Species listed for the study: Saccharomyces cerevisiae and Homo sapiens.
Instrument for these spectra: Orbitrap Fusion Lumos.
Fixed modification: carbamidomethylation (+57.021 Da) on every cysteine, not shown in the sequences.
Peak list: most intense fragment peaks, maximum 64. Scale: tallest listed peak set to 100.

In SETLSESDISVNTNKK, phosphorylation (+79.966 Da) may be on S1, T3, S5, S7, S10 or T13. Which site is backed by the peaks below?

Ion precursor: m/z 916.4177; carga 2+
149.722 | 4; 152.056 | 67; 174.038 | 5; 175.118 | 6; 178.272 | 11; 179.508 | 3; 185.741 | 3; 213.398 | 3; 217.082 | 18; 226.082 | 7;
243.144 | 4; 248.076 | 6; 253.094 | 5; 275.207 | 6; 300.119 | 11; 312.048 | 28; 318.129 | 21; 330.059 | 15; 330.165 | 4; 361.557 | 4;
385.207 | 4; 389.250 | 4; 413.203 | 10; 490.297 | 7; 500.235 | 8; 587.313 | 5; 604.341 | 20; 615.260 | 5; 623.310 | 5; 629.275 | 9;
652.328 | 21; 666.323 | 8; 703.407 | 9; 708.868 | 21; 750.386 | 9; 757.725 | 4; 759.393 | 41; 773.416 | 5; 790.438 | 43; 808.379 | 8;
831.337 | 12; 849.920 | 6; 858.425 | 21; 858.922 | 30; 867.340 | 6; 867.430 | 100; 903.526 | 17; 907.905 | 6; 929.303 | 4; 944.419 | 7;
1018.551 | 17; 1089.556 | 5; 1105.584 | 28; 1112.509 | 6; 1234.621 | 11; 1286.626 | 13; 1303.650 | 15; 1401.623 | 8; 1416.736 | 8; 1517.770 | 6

The modification resides on S5; written in full, SETLS[Phospho]ESDISVNTNKK. The modification must be on S5, not on T3, to fit b_3 at 318.129 and y_12 at 1401.623. Judged by y_10 at 1105.584 and y_11 at 1234.621, the fit is to S5 and not to S7. The signal assigned to b_2 at 217.082, b_3 at 318.129 and y_12 at 1401.623 is compatible with S5 and not with S1.

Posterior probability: 99%
Matched peaks: 217.08 (b_2) | 243.14 (internal NK) | 275.21 (y_2) | 300.12 (b_3-H2O) | 318.13 (b_3) | 389.25 (y_3) | 413.20 (b_4-H2O) | 490.30 (y_4) | 500.24 (b_5-H3PO4) | 587.31 (y_5-NH3) | 604.34 (y_5) | 629.28 (b_6-H3PO4) | 652.33 (y_12-H3PO4++) | 703.41 (y_6) | 708.87 (y_13-H3PO4++) | 759.39 (y_14-H3PO4++) | 773.42 (y_7-NH3) | 790.44 (y_7) | 808.38 (y_14++) | 831.34 (b_8-H3PO4) | 867.43 (parent-H3PO4++) | 903.53 (y_8) | 907.91 (parent-NH3++) | 929.30 (b_8) | 944.42 (b_9-H3PO4) | 1018.55 (y_9) | 1105.58 (y_10) | 1234.62 (y_11) | 1303.65 (y_12-H3PO4) | 1401.62 (y_12) | 1416.74 (y_13-H3PO4) | 1517.77 (y_14-H3PO4)